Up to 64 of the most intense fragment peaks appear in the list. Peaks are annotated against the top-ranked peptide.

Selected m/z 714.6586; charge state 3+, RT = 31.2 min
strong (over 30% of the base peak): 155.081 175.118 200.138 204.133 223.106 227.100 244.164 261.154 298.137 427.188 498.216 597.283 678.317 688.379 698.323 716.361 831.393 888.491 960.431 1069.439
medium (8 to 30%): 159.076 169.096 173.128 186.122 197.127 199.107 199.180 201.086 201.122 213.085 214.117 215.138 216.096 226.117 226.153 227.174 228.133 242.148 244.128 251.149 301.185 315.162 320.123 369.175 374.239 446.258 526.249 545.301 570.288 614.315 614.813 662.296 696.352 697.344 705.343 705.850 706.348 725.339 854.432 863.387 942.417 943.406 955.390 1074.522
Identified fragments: 261.154 (y2 +NK), 374.239 (y3 +L), 545.301 (y5 +GN), 716.361 (y7 +GN), 831.393 (y8 +D), 960.431 (y9 +E), 169.096 (b2 +AP), 298.137 (b3 +E), 369.175 (b4 +A), 498.216 (b5 +E), 597.283 (b6 +V), 725.339 (b7 +Q), 955.390 (b9 +DD), 1069.439 (b10 +N), 244.128 (y2-NH3), 942.417 (y9-H2O), 943.406 (y9-NH3), 697.344 (a7), 526.249 (internal-PEAEV)
Possible sequences:
- APEAEVQDDNIEDGNGNLNK (0.99)
Modifications: none
Chemical formula: C86H136N26O38
Monoisotopic mass: 2140.9509 Da
Error: +1.4 ppm
Cleavages seen: 14 of 19
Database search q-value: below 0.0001
Source protein: Uncharacterized protein (PHATRDRAFT_48315, B7G6Q2)
Taxon: Phaeodactylum tricornutum
Order not shown by the fragments: A1-P2, G14-N15, G16-N17, N19-K20

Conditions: Sample organism: Phaeodactylum tricornutum. Experimental condition: material: cells. Protein digestion was performed with trypsin. Measurements were performed with Q Exactive Plus as the instrument.